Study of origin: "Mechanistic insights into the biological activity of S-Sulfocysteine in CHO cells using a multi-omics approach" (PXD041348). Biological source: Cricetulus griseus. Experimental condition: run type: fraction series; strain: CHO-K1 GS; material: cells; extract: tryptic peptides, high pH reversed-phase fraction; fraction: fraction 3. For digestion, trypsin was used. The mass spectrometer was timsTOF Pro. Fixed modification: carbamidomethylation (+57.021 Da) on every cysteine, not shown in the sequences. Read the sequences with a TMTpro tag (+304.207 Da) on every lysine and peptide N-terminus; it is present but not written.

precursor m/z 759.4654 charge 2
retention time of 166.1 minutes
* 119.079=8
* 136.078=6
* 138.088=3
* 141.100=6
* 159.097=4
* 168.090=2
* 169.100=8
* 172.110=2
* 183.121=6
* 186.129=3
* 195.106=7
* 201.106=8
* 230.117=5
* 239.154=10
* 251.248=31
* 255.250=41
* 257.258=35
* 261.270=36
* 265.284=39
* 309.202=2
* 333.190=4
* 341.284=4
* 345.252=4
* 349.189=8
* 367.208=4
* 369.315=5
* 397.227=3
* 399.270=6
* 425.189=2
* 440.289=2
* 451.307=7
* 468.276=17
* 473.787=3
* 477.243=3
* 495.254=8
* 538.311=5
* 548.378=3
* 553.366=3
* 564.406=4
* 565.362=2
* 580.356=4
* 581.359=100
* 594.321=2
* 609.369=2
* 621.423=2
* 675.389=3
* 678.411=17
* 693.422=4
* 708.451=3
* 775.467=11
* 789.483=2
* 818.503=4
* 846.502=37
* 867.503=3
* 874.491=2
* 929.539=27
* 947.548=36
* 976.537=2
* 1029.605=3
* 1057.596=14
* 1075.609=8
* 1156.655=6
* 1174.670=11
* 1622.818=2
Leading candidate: YLPPATQVVLI (very high, 99%)
PTMs: only the fixed ones
Elemental formula: C67[13C]7H121N13[15N]2O18
Monoisotopic mass: 1516.9190 Da
Mass error: -1.8 ppm
Bond coverage: 8 of 10
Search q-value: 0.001
Termini: one end was not made by the enzyme
Assignments: 468.276 is b1 | 495.254 is int(PPATQ) | 553.366 is a2 | 581.359 is b2 | 594.321 is int(PPATQV) | 678.411 is b3 | 775.467 is b4 | 818.503 is a5 | 846.502 is b5 | 929.539 is b6-H2O | 947.548 is b6 | 1057.596 is b7-H2O | 1075.609 is b7 | 1156.655 is b8-H2O | 1174.670 is b8